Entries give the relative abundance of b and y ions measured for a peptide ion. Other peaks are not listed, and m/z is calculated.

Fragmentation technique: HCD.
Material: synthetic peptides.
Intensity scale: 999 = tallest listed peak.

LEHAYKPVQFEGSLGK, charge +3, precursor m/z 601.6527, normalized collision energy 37
204.134 999 y2, 380.193 699 b3, 737.383 629 y7, 1061.563 609 y10, 461.272 599 y5, 451.230 470 b4
147.113 430 y1, 614.293 430 b5, 590.314 420 y6, 865.441 310 y8, 317.218 290 y3, 243.134 190 b2
404.250 170 y4, 595.332 170 y11 2+, 964.510 150 y9, 742.388 110 b6, 712.383 90 y13 2+, 420.224 80 b7 2+
531.285 60 y10 2+, 469.758 50 b8 2+, 1189.658 40 y11, 1352.721 40 y12, 433.224 30 y8 2+, 676.864 30 y12 2+
700.354 30 b12 2+, 800.412 30 b14 2+, 938.509 30 b8, 1066.568 20 b9

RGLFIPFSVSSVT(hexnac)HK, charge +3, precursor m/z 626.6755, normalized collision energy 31
587.366 999 b5, 284.172 230 y2, 474.282 200 b4, 918.520 190 b8, 831.488 160 b7, 342.713 120 b6 2+
861.431 110 y6, 1290.720 90 b12, 1017.588 80 b9, 960.500 50 y7, 147.113 40 y1, 294.187 30 b5 2+
459.763 30 b8 2+, 1047.532 30 y8, 1104.620 30 b10, 327.214 20 b3, 1191.652 20 b11, 416.247 10 b7 2+
552.814 10 b10 2+, 687.367 10 y4

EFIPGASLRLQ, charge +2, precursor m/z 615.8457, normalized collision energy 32
841.489 999 y8, 421.248 450 y8 2+, 277.118 380 b2, 744.436 210 y7, 616.378 90 y5, 687.415 70 y6
529.346 30 y4, 954.573 30 y9, 147.076 20 y1, 390.202 20 b3, 416.262 20 y3, 477.790 20 y9 2+